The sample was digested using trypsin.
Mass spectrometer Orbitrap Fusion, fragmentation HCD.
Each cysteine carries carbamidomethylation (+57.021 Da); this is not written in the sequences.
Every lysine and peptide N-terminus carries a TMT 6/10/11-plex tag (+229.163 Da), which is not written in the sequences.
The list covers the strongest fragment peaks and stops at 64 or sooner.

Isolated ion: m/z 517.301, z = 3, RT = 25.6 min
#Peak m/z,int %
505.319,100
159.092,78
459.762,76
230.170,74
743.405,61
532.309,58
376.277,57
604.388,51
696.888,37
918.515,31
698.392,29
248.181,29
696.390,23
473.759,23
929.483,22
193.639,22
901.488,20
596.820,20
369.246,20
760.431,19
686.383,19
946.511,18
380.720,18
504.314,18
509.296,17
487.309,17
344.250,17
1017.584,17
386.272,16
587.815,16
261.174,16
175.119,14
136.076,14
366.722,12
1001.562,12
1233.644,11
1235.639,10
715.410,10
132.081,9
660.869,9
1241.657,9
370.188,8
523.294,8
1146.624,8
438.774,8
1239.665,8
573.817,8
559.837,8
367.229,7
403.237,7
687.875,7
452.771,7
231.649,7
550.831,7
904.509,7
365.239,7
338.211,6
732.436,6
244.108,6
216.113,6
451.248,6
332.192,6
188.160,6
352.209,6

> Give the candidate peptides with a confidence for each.
RYPGGWVEK
ID confidence: high, 99%

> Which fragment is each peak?
y(1) 376.277
y(2) 505.319
y(3) 604.388
y(6) 904.509
y(7) 1001.562
b(1) 386.272
b(1)^2 193.639
b(4)^2 352.209
b(5) 760.431
b(5)^2 380.720
b(6) 946.511
b(6)^2 473.759
b(7)^2 523.294
b(8)^2 587.815
y(2)-H2O 487.309
y(8)-H2O 1146.624
y(8)-H2O^2 573.817
b(2)-NH3 532.309
b(4)-NH3 686.383
b(5)-NH3 743.405
b(6)-NH3 929.483
a(5) 732.436
a(6) 918.515
int(GW-CO) 216.113
int(GW) 244.108
immonium Y 136.076
immonium W 159.092
cleaved tag 230.170

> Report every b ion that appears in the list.
b1, b4, b5, b6, b7 and b8.

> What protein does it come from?
Sodium/potassium-transporting ATPase subunit alpha-2 (Atp1a2, P06686), residues 1008 to 1016; number of other genes with the same peptide: 1.

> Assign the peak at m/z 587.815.
m/z 587.815: b(8)^2, the first 8 residues (RYPGGWVE), charge 2+.